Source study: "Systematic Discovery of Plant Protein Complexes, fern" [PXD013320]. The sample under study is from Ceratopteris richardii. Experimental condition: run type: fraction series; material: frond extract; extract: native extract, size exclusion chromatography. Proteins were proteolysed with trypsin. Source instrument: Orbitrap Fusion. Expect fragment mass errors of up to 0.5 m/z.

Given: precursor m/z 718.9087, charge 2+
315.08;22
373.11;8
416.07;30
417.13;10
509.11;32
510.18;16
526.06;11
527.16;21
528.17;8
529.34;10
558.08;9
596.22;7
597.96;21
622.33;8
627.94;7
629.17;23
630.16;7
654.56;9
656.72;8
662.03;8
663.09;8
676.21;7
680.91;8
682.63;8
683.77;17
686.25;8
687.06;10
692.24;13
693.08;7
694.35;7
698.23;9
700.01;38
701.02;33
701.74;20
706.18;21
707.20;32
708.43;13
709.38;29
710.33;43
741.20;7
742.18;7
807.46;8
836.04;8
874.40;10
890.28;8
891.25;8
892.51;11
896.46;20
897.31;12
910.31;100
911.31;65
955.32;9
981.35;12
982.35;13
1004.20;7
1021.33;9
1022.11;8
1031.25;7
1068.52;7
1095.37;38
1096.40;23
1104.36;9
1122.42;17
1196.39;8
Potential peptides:
- ELVNAPANVLTPAK | firm
Molecular formula: C64H109N17O20
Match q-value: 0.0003
Protein match: Cytosol aminopeptidase domain-containing protein (KP509_25G052500, A0A8T2RS95)
Stretches of unproven order: E1-L2, P6-A7, N8-L10, P12-K14
Fragment assignments:
| m/z | ion |
|---|---|
| 315.08 | y3 |
| 416.07 | y4 |
| 417.13 | y4 isotope |
| 509.11 | b5-18 |
| 527.16 | b5 |
| 528.17 | b5 isotope |
| 596.22 | a6 |
| 597.96 | y12(2+) |
| 742.18 | y7 |
| 890.28 | b9-18 |
| 891.25 | b9-17 |
| 910.31 | y9 |
| 911.31 | y9 isotope |
| 981.35 | y10 |
| 1021.33 | b10 |
| 1095.37 | y11 |
| 1096.40 | y11 isotope |
| 1104.36 | b11-18 |
| 1122.42 | b11 |